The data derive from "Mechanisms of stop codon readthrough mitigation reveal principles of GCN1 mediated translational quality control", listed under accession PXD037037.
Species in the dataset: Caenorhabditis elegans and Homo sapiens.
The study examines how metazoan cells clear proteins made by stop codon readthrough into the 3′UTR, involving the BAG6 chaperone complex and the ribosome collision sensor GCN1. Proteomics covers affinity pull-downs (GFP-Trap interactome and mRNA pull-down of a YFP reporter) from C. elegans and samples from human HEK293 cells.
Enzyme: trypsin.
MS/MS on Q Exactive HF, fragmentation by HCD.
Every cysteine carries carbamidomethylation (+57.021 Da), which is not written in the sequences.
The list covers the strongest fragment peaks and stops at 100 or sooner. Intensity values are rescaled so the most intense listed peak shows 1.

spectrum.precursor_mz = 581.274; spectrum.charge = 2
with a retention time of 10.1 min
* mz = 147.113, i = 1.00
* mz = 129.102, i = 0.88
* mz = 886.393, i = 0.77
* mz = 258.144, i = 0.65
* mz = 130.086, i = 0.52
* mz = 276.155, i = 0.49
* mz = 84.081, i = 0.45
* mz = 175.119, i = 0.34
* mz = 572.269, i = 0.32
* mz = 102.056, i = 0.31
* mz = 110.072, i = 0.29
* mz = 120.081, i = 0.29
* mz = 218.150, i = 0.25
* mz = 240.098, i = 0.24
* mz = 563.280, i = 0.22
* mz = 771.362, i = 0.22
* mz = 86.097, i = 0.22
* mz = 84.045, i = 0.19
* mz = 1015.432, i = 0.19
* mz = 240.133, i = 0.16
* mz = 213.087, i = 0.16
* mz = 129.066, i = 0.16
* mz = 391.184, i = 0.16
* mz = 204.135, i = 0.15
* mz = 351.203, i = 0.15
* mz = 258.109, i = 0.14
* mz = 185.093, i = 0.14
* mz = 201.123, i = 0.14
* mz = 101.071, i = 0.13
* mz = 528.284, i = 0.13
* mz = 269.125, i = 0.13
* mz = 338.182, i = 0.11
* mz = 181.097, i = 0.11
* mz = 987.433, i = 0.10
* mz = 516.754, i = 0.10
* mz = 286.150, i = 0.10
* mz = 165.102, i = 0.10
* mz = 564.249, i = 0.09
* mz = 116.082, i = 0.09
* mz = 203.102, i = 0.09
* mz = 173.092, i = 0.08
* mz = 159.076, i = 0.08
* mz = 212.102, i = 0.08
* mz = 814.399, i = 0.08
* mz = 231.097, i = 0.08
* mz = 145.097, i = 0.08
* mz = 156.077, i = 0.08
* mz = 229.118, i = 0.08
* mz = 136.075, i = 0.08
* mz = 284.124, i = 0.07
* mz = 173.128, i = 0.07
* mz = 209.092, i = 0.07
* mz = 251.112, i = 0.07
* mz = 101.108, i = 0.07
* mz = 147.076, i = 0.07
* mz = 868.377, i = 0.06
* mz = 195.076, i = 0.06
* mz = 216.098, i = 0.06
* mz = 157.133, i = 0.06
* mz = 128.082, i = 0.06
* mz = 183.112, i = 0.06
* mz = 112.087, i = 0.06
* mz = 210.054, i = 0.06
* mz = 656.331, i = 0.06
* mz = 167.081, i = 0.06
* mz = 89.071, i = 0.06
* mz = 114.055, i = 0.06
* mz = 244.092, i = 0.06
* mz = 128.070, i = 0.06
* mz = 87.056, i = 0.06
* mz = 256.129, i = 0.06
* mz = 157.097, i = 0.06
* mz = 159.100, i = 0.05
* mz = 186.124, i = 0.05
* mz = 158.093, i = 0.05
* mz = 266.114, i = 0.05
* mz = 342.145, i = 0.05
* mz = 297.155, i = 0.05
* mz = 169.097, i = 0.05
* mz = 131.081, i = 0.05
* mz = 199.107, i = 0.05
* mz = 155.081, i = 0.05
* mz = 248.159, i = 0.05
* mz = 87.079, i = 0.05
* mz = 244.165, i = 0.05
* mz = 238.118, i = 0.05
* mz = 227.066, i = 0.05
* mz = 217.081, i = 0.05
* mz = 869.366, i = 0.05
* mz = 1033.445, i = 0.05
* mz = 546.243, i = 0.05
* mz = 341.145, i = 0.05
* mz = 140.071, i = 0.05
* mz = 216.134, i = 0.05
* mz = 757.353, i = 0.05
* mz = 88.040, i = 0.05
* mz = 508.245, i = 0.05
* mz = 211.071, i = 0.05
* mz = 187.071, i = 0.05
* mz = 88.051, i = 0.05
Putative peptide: ERIEQDDEK - 0.99
Cleavages seen: 7 of 8; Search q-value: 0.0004; Species: Caenorhabditis elegans; Precursor neutral mass: 1160.533 Da; Order not shown by the fragments: I3-E4
Peak assignments: 147.113 [y1] | 276.155 [y2] | 391.184 [y3] | 516.754 [y8^2] | 286.150 [b2] | 528.284 [b4] | 656.331 [b5] | 771.362 [b6] | 886.393 [b7] | 1015.432 [b8] | 129.102 [y1-18] | 130.086 [y1-17] | 258.144 [y2-18] | 508.245 [y8-17^2] | 269.125 [b2-17] | 256.129 [b4-17^2] | 868.377 [b7-18] | 869.366 [b7-17] | 102.056 [a1] | 987.433 [a8] | 572.269 [p-18^2] | 84.045 [Imm-E-18] | 84.081 [Imm-K-17] | 86.097 [Imm-L/I] | 88.040 [Imm-D] | 101.071 [Imm-Q] | 101.108 [Imm-K] | 112.087 [Imm-R-17]